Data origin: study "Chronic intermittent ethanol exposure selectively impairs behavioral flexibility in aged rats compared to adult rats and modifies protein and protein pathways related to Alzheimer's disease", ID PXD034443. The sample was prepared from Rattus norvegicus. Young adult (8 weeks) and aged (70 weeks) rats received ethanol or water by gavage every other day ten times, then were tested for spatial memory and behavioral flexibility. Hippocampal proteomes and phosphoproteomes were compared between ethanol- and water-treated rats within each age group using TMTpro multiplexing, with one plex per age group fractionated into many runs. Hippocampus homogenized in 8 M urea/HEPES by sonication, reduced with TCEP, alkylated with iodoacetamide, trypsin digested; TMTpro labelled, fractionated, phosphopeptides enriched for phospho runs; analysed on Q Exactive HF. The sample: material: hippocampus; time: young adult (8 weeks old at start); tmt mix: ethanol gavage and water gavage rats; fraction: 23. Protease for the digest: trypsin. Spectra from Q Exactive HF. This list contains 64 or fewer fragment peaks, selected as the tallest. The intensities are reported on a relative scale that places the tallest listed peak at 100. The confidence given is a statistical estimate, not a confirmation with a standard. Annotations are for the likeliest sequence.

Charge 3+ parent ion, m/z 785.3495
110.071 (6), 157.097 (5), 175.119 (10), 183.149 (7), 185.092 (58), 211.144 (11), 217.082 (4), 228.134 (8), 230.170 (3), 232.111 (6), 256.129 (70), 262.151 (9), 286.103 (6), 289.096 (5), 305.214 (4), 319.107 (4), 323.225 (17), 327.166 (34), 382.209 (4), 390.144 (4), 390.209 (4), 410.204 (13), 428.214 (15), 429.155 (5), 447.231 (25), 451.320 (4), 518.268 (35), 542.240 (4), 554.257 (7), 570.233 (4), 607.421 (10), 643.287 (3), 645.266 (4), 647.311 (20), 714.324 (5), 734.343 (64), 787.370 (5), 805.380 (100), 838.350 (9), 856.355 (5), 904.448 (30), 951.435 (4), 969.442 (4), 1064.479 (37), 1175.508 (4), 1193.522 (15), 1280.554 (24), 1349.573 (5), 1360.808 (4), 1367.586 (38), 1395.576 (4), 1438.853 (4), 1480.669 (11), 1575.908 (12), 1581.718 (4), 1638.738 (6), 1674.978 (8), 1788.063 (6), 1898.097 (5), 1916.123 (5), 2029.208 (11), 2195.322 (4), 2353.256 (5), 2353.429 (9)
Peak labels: a2 at 157.097, y1 at 175.119, b2 at 185.092, SE internal at 217.082, a3 at 228.134, b3 at 256.129, y2 at 262.151, C[Carbamidomethyl]GA internal at 289.096, TC[Carbamidomethyl]G internal at 319.107, b4 at 327.166, ATC[Carbamidomethyl]G internal at 390.144, y3 at 390.209, b5-H2O at 410.204, b5 at 428.214, y4 at 447.231, y5 at 518.268, b6-H2O at 570.233, b7 at 645.266, y6 at 647.311, y7 at 734.343, y8-H2O at 787.370, y8 at 805.380, b10-H2O at 856.355, y9 at 904.448, b11-H2O at 969.442, y10 at 1064.479, y11-H2O at 1175.508, y11 at 1193.522, y12 at 1280.554, y13-H2O at 1349.573, y13 at 1367.586, y14 at 1480.669, y15 at 1581.718, y16 at 1638.738
Ranking:
- [Acetyl]-AAAATC[Carbamidomethyl]GAGTLSSEC[Carbamidomethyl]VASEAGQSR (99%)
Mods: acetylation on the N-terminus, carbamidomethylation on C6 and carbamidomethylation on C15
Theoretical neutral mass: 2353.0274 Da
Matched intensity: 78%
Backbone bonds with an ion: 21 of 23
Residues the ladder does not order: A1-A2, C6-G7